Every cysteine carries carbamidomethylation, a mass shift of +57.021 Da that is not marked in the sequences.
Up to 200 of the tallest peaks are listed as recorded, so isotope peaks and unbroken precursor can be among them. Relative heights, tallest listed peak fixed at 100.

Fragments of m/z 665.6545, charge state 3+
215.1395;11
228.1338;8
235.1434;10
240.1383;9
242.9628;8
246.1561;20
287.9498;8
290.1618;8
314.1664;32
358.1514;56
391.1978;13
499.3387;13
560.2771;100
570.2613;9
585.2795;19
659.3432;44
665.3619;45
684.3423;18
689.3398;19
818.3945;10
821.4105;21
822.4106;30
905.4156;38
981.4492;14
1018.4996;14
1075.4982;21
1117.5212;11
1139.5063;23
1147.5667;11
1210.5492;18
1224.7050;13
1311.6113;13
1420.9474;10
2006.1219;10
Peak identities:
mz,ion
358.1514,b3
391.1978,int YLN
570.2613,y9++
585.2795,b5
684.3423,b6
821.4105,y6
981.4492,y7
1018.4996,y8-CH4SO
1139.5063,y9
1210.5492,y10
1311.6113,y11
Hits:
1. GHYLNVTAGTCEEM[+15.9949]LKR - 90%
Modifications: oxidation on M14
Chemical formula: C83H135N25O28S2
Backbone bonds with an ion: 7 of 16
Residues whose order the peaks leave open: G1-Y3, L4-N5, G9-T10, E12-R17

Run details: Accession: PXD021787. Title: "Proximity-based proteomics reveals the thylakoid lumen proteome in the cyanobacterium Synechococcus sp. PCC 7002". The study's record names Synechococcus sp. and Picosynechococcus sp. PCC 7002. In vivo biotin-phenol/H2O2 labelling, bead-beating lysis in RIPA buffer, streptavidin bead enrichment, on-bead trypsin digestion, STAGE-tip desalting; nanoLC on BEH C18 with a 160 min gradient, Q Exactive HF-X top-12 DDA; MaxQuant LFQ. Conditions of this sample: strain: PCC 7002; material: cells; medium: A+ medium, 37 °C, continuous light; treatment: biotin-phenol 2.5 mM 30 min then H2O2 10 mM 1 min (APEX2 labelling); extract: streptavidin enrichment of biotinylated proteins, on-bead trypsin digest. Protein cleavage by trypsin. Tandem mass spectra were obtained on Q Exactive HF-X. The peak lists were processed by MaxQuant, which moves fragments of known charge to their 1+ m/z.